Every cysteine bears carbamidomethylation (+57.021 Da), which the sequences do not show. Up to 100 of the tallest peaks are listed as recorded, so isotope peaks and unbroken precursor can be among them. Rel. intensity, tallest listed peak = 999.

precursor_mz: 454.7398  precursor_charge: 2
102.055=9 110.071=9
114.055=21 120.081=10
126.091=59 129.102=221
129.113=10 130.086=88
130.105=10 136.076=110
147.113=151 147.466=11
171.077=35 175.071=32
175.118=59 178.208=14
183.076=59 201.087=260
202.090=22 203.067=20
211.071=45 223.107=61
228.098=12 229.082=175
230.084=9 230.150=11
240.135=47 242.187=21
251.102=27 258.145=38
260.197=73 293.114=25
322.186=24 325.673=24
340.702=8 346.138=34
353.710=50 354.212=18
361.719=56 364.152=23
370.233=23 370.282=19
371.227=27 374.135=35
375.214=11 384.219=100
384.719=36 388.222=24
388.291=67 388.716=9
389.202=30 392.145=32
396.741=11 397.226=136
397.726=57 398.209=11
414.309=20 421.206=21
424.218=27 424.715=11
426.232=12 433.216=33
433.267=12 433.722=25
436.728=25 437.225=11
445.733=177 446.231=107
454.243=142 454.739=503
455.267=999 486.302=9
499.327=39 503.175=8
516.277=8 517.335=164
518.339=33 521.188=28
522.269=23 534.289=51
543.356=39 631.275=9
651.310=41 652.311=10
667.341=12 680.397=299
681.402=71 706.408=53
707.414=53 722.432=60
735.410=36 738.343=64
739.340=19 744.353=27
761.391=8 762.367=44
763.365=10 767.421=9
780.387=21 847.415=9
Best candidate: [+26.0157]-DSYEKLK
P(correct): 0.85
Not ruled out: another sequence or form [0.15]
Modifications: an acetaldehyde adduct on the N-terminus
Calculated mass: 907.4651 Da
Intensity explained: 56%
Bond coverage: 6 of 6
Order taken from the database: none
Assigned peaks: imm(E) = 102.06; a1+ = 114.06; y1-H2O+ = 129.10; y1-NH3+ = 130.09; y1-H2O+ 13C = 130.11; imm(Y) = 136.08; y1+ = 147.11; a2+ = 201.09; a2+ 13C = 202.09; b2-H2O+ = 211.07; internal SY-CO = 223.11; b2+ = 229.08; b2+ 13C = 230.08; internal EK-CO = 230.15; internal EK-H2O = 240.14; y2-H2O+ = 242.19; internal SY = 251.10; internal EK = 258.15; y2+ = 260.20; internal YE = 293.11; y5++ = 340.70; a3+ = 364.15; y3-H2O+ = 370.28; internal EKL = 371.23; b3-H2O+ = 374.14; y6-H2O++ = 375.21; y6++ = 384.22; y6++ 13C = 384.72; y3+ = 388.29; b3+ = 392.15; internal YEK = 421.21; prec-H2O++ = 445.73; prec-H2O++ 13C = 446.23; prec++ = 454.74; y4-H2O+ = 499.33; b4-H2O+ = 503.18; y4+ = 517.34; y4+ 13C = 518.34; b4+ = 521.19; internal YEKL = 534.29; b5-H2O+ = 631.28; y5+ = 680.40; y5+ 13C = 681.40; b6-H2O+ = 744.35; b6+ = 762.37; b6+ 13C = 763.37

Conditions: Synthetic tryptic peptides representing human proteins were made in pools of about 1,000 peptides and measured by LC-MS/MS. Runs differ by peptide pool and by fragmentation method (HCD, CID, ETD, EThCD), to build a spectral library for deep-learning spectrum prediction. Sample details: run type: standard; material: synthetic tryptic peptide pool. The fragmentation method was HCD, and the measurements were made on Orbitrap Fusion ETD. Sample: chemically synthesised peptides.